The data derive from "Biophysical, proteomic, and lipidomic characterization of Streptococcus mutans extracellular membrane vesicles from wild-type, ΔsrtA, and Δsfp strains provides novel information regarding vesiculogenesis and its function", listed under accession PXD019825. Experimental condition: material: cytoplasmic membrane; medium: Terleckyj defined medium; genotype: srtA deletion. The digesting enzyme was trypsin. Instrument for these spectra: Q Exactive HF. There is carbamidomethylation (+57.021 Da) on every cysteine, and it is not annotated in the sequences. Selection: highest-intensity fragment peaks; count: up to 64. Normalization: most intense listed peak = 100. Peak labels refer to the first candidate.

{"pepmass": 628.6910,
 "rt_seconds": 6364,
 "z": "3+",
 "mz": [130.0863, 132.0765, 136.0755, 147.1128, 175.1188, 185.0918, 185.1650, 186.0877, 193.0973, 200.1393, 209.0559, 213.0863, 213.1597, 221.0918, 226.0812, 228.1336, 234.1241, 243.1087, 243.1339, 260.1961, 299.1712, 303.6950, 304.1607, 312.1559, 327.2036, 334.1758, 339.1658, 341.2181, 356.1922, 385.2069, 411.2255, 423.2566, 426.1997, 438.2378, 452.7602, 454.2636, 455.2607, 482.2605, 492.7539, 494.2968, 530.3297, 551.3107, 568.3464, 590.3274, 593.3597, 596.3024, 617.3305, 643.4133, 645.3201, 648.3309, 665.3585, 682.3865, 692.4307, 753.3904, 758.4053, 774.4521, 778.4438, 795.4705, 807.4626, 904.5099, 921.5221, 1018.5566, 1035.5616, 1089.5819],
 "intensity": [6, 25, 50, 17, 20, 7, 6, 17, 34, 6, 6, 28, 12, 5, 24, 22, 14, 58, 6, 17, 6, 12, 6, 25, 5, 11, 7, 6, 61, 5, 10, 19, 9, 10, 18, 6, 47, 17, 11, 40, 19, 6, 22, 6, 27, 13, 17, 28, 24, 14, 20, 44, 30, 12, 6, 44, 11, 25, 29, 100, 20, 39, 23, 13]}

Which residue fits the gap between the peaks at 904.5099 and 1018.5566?
Subtraction gives 114.0467, which matches the residue mass of asparagine (N) (114.0429).

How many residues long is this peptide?
Length: 17 residues.

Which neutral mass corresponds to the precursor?
1883.051 Da, i.e. (m/z − 1.00728) × 3.

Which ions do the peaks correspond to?
147.1128: y1 +K | 260.1961: y2 +I | 423.2566: y3 +Y | 494.2968: y4 +A | 593.3597: y5 +V | 692.4307: y6 +V | 807.4626: y7 +D | 904.5099: y8 +P | 452.7602: y8(2+) | 1018.5566: y9 +N | 1089.5819: y10 +A | 243.1087: b2 +NQ | 356.1922: b3 +L | 455.2607: b4 +V | 568.3464: b5 +L | 682.3865: b6 +N | 795.4705: b7 +L | 130.0863: y1-NH3 | 226.0812: b2-NH3 | 339.1658: b3-NH3 | 438.2378: b4-NH3 | 551.3107: b5-NH3 | 665.3585: b6-NH3 | 778.4438: b7-NH3 | 185.0918: PD-CO internal | 185.1650: LV-CO internal | 186.0877: AN internal | 200.1393: LN-CO internal | 213.0863: PD internal | 213.1597: LV internal | 228.1336: LN internal | 299.1712: NLA internal | 312.1559: PDV internal | 327.2036: VLN internal | 334.1758: VAY internal | 341.2181: QLV internal | 385.2069: DVVA internal | 411.2255: PDVV internal | 426.1997: NPDV internal | 482.2605: PDVVA internal | 645.3201: PDVVAY internal | 136.0755: immonium Y

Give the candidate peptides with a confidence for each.
1. NQLVLNLANPDVVAYIK (prob. 0.99)

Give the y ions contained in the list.
y1, y2, y3, y4, y5, y6, y7, y8, y9 and y10.

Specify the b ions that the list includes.
b2, b3, b4, b5, b6 and b7.

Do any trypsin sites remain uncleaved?
The peptide contains none.